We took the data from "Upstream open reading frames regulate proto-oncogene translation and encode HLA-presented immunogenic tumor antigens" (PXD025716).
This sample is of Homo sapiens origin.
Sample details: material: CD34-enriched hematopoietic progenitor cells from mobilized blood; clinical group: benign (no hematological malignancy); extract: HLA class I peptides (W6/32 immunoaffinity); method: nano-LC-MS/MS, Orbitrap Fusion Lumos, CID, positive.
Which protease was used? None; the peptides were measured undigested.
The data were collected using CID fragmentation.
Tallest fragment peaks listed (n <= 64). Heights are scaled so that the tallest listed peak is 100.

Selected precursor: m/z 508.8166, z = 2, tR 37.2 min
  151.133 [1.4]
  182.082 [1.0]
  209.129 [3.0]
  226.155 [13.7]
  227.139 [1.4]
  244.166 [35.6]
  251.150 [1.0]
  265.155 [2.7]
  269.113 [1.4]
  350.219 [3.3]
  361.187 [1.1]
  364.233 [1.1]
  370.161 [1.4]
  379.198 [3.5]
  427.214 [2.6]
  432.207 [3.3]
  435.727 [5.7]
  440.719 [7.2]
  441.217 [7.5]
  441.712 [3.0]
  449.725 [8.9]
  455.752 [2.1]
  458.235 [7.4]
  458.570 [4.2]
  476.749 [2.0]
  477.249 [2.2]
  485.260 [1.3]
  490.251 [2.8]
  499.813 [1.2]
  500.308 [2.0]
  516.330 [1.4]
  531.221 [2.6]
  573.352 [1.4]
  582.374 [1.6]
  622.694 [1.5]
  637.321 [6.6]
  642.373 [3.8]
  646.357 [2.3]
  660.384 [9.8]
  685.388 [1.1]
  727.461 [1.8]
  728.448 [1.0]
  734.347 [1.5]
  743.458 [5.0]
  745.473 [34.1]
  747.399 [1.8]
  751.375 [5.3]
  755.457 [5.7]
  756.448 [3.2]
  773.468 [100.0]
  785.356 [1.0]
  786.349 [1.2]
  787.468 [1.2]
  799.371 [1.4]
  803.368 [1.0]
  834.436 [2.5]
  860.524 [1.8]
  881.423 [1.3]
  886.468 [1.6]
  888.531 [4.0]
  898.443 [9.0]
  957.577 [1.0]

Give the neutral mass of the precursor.
The calculation (m/z − 1.00728) × 2 returns 1015.619 Da.

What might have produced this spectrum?
RLFVGSIPK
Estimated confidence: 99%

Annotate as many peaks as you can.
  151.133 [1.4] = n/a
  182.082 [1.0] = n/a
  209.129 [3.0] = n/a
  226.155 [13.7] = y2-H2O
  227.139 [1.4] = y2-NH3
  244.166 [35.6] = y2
  251.150 [1.0] = n/a
  265.155 [2.7] = n/a
  269.113 [1.4] = n/a
  350.219 [3.3] = n/a
  361.187 [1.1] = n/a
  364.233 [1.1] = n/a
  370.161 [1.4] = n/a
  379.198 [3.5] = n/a
  427.214 [2.6] = n/a
  432.207 [3.3] = n/a
  435.727 [5.7] = n/a
  440.719 [7.2] = n/a
  441.217 [7.5] = n/a
  441.712 [3.0] = n/a
  449.725 [8.9] = n/a
  455.752 [2.1] = n/a
  458.235 [7.4] = n/a
  458.570 [4.2] = n/a
  476.749 [2.0] = n/a
  477.249 [2.2] = n/a
  485.260 [1.3] = n/a
  490.251 [2.8] = n/a
  499.813 [1.2] = p-H2O++
  500.308 [2.0] = p-NH3++
  516.330 [1.4] = b4
  531.221 [2.6] = n/a
  573.352 [1.4] = b5
  582.374 [1.6] = n/a
  622.694 [1.5] = n/a
  637.321 [6.6] = n/a
  642.373 [3.8] = b6-H2O
  646.357 [2.3] = n/a
  660.384 [9.8] = b6
  685.388 [1.1] = n/a
  727.461 [1.8] = n/a
  728.448 [1.0] = n/a
  734.347 [1.5] = n/a
  743.458 [5.0] = n/a
  745.473 [34.1] = a7
  747.399 [1.8] = n/a
  751.375 [5.3] = n/a
  755.457 [5.7] = b7-H2O
  756.448 [3.2] = b7-NH3
  773.468 [100.0] = b7
  785.356 [1.0] = n/a
  786.349 [1.2] = n/a
  787.468 [1.2] = n/a
  799.371 [1.4] = n/a
  803.368 [1.0] = n/a
  834.436 [2.5] = n/a
  860.524 [1.8] = y8
  881.423 [1.3] = n/a
  886.468 [1.6] = n/a
  888.531 [4.0] = n/a
  898.443 [9.0] = n/a
  957.577 [1.0] = n/a

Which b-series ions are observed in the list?
b4, b5, b6 and b7.

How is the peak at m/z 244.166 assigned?
You are looking at y2 at m/z 244.166, which corresponds to the last 2 residues (PK), charge 1+.